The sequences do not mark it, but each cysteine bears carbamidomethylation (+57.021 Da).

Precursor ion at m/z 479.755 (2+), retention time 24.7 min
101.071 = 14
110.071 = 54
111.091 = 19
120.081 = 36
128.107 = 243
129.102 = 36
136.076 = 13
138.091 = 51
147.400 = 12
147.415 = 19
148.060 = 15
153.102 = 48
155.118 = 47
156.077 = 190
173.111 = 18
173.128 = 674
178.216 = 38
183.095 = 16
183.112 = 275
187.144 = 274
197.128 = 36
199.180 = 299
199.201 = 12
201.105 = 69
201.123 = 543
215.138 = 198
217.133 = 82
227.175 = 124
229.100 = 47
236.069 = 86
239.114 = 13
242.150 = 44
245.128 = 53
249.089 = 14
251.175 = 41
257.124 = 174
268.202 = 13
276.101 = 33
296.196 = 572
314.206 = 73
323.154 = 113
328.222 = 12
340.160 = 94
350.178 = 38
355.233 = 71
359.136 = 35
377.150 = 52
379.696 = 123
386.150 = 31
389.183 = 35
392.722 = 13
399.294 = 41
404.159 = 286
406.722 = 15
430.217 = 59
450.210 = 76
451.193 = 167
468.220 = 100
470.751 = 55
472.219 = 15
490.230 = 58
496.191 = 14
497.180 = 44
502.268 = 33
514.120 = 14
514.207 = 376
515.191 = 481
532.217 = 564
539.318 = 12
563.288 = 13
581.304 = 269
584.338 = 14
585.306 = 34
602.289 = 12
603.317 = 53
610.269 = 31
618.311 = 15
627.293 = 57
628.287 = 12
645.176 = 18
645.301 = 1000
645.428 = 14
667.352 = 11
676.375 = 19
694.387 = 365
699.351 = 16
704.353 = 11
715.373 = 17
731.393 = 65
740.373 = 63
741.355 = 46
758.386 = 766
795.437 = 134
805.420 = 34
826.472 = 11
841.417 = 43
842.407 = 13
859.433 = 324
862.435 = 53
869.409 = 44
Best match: VTLIQM[Oxidation]TH (prob. 99%)
Modifications: oxidation on M6
Elemental formula: C41H71N11O13S
Explained intensity: 83%
Bond coverage: 7 of 7
Observed mass: 957.495 Da
Peptide ends: one end was not made by the enzyme
Ion assignments: y5 = 645.301, y6 = 758.386, a2 = 173.128, b3-H2O = 296.196, y4 = 532.217, b2 = 201.123, y4-NH3 = 515.191, y4-H2O = 514.207, y6-CH4SO = 694.387, y7 = 859.433, int LI-CO = 199.180, y3 = 404.159, b2-H2O = 183.112, int TL-CO = 187.144, y5-CH4SO = 581.304, int TL = 215.138, y1 = 156.077, y2 = 257.124, y7-CH4SO = 795.437, int LI = 227.175, y6(2+) = 379.696, y5(2+) = 323.154, y4-CH4SO = 468.220, y3-CH4SO = 340.160, b3 = 314.206, int LIQ = 355.233, y6-H2O = 740.373, y7(2+) = 430.217, int IQM[Oxidation]T = 490.230, y5-H2O = 627.293, p-H2O(2+) = 470.751, H immonium = 110.071, int QM[Oxidation]T = 377.150, y6-NH3 = 741.355, int IQ = 242.150, y7-H2O = 841.417, int TL-H2O = 197.128, int QM[Oxidation]T-H2O = 359.136, int IQM[Oxidation] = 389.183, int QM[Oxidation] = 276.101, int LIQM[Oxidation] = 502.268, y3-H2O = 386.150, int M[Oxidation]T = 249.089, Q immonium = 101.071, y7-NH3 = 842.407, y2-H2O = 239.114, int TLI = 328.222, y5-H2O 13C = 628.287

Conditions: The instrument was Orbitrap Fusion ETD, and the fragmentation method was HCD. No biological sample was used; the peptides were synthesised.